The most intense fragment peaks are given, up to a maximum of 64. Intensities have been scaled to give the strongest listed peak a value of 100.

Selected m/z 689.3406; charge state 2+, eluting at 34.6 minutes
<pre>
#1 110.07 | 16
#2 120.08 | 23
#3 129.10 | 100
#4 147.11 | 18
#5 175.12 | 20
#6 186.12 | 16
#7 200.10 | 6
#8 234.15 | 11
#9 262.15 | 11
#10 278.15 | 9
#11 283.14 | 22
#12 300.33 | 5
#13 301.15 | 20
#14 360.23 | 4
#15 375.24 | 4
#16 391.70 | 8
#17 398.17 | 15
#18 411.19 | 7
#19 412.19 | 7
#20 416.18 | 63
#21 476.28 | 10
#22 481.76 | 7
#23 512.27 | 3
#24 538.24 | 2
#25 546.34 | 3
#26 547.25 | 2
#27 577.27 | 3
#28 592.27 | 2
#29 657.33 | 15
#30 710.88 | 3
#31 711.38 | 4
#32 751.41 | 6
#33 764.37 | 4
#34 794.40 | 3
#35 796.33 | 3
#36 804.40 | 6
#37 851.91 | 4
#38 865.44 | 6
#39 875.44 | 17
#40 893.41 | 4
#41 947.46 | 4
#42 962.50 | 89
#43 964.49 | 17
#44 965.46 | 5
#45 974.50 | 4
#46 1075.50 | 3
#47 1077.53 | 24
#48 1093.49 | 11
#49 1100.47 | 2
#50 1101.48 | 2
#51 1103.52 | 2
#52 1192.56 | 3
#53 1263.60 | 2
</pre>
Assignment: DGKDPNQFTISR
Reliability: 0.99
Chemical formula: C58H92N18O21
Calculated monoisotopic mass: 1376.6684 Da
Precursor error: -1.3 ppm
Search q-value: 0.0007
Assigned peaks: {"120.08": "imm(F)", "175.12": "y1", "186.12": "internal-GK", "262.15": "y2", "283.14": "b3-H2O", "301.15": "b3", "375.24": "y3", "398.17": "b4-H2O", "416.18": "b4", "476.28": "y4", "481.76": "y8^2+", "751.41": "y6", "962.50": "y8", "1077.53": "y9"}

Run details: Material from Mus musculus was analysed. Recorded for this sample: material: nuclear extract; extract: GFP-trap immunoprecipitate. Cleaved with trypsin. These are HCD spectra acquired on Q Exactive HF-X.